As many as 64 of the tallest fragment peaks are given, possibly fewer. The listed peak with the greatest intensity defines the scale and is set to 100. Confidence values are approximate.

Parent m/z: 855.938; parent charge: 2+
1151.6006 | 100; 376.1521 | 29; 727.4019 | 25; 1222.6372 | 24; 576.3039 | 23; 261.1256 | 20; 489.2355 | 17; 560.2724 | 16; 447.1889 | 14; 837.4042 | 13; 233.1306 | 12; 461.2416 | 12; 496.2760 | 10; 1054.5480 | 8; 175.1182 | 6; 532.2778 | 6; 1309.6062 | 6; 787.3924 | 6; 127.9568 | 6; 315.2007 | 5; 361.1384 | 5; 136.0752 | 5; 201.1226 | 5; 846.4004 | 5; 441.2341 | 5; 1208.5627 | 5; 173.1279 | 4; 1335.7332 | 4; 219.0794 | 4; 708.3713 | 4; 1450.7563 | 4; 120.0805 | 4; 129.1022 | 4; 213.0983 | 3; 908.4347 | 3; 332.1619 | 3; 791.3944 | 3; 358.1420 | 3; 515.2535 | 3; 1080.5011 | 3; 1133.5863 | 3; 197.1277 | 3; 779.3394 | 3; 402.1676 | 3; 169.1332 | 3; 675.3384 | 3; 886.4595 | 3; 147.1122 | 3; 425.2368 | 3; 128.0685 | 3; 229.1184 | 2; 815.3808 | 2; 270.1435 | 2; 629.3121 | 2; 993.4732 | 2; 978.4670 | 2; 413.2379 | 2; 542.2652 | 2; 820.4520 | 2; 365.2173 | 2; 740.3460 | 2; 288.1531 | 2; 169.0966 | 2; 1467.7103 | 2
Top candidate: M[Oxidation]LDIAPPAVSANAEPAK (confidence 99%)
Formula: C74H123N19O25S; Calculated mass: 1709.8658 Da; Share of listed intensity explained: 66%; Bond coverage: 9 of 16; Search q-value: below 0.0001; Measured neutral mass: 1709.861 Da; Residues the ladder does not order: M1-L2, P7-A8, S10-E14, P15-A16
Annotation: y12 (1151.60), b3 (376.15), y13 (1222.64), y12^2 (576.30), b2 (261.13), b4 (489.24), b5 (560.27), a2 (233.13), a4 (461.24), b5-CH4SO (496.28), y11 (1054.55), a5 (532.28), y8 (787.39), y3 (315.20), y2-NH3 (201.12), y15 (1450.76), y1-H2O (129.10), b3-H2O (358.14), y12-H2O (1133.59), b2-CH4SO (197.13), y9 (886.46), y1 (147.11), b4-CH4SO (425.24), LD internal (229.12), LDIA internal (413.24), b5-H2O (542.27), PPAV internal (365.22), AP internal (169.10)

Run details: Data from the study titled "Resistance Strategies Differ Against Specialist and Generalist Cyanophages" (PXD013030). The sample: organism: Synechococcus; treatment: cyanophage infection. The protease here was trypsin. Setup: Q Exactive, HCD.